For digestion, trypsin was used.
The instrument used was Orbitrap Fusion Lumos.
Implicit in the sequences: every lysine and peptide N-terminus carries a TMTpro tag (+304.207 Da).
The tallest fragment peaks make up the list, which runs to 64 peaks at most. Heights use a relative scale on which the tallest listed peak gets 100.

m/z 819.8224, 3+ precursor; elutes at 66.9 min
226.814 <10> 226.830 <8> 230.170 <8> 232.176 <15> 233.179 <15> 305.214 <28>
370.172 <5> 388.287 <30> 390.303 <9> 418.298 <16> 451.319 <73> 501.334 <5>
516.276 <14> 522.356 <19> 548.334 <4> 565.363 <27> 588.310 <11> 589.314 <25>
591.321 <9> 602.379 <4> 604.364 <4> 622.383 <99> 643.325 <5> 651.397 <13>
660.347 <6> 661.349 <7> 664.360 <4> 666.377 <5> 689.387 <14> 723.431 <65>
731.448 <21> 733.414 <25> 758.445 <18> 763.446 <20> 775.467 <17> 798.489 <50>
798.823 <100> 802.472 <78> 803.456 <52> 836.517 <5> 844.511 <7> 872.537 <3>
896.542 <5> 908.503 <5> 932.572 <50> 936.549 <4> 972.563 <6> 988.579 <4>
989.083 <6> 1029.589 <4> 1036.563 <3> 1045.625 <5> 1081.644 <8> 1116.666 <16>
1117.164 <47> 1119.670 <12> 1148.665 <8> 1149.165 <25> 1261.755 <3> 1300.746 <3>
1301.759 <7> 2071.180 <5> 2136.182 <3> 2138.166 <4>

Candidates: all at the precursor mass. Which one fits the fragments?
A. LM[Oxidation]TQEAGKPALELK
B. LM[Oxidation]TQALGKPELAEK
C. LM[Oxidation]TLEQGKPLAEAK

Choice C, LM[Oxidation]TLEQGKPLAEAK. b and y ions matched: 4 for A, 5 for B and 10 for C.

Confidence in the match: 99%
Fragment assignments:
305.214	tag ion
390.303	a1+
418.298	b1+
451.319	y1+
501.334	b2-CH4SO+
522.356	y2+
602.379	b3-CH4SO+
651.397	y3+
666.377	b3+
763.446	b8++
798.489	p-CH4SO+++
798.823	p-CH4SO+++ iso1
803.456	b9-NH3++
844.511	b5-CH4SO+
896.542	y11++
908.503	b5+
932.572	y6+
972.563	b6-CH4SO+
1029.589	b7-CH4SO+
1036.563	b6+